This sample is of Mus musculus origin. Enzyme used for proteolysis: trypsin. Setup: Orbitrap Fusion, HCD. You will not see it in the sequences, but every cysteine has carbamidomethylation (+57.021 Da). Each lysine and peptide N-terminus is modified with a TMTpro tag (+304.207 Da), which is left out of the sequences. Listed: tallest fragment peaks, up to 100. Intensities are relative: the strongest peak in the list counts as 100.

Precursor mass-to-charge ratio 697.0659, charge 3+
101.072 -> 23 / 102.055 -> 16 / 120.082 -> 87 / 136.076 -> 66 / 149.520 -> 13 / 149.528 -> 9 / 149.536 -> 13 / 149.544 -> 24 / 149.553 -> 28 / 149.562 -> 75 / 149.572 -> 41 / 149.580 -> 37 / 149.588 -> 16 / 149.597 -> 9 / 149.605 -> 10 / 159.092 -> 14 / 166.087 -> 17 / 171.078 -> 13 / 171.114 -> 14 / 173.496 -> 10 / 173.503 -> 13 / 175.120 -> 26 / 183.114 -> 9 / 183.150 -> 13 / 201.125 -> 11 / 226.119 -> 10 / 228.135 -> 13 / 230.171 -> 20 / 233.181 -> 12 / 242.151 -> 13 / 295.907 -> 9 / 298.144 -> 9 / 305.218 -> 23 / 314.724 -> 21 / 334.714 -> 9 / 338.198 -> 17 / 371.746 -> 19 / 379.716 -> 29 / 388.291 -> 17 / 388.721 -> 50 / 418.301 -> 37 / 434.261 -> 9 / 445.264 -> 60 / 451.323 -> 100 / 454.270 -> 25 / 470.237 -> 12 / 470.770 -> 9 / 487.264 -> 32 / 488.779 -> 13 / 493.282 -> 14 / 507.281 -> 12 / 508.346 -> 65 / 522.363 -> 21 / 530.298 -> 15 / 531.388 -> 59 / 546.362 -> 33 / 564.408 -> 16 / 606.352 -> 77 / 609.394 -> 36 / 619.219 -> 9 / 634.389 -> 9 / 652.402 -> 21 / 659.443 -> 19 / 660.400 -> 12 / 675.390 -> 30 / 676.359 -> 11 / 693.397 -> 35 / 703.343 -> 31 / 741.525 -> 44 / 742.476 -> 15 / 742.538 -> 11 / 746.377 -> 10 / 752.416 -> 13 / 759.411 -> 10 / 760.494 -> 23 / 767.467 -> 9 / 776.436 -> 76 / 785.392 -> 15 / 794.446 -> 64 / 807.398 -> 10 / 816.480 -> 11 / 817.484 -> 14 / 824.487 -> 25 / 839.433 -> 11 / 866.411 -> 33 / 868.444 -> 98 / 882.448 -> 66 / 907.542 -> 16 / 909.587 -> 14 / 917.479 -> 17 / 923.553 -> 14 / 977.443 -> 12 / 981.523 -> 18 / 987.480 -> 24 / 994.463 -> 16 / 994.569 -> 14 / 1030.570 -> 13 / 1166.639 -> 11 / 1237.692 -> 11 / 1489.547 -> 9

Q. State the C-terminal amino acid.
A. K, lysine.

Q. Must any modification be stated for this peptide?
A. No, none.

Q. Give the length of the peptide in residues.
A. It contains 15 residues.

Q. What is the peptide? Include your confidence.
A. GMLSTISTAVQSTGK
Match confidence: 0.99

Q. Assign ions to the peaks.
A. 451.323: y1; 776.436: b5-H2O; 508.346: y2; 794.446: b5; 609.394: y3; 693.397: b4; 675.390: b4-H2O; 824.487: y5; 101.072: Imm-Q; 305.218: whole tag; 907.542: b6; 923.553: y6; 994.569: b7; 493.282: b2; 1166.639: b9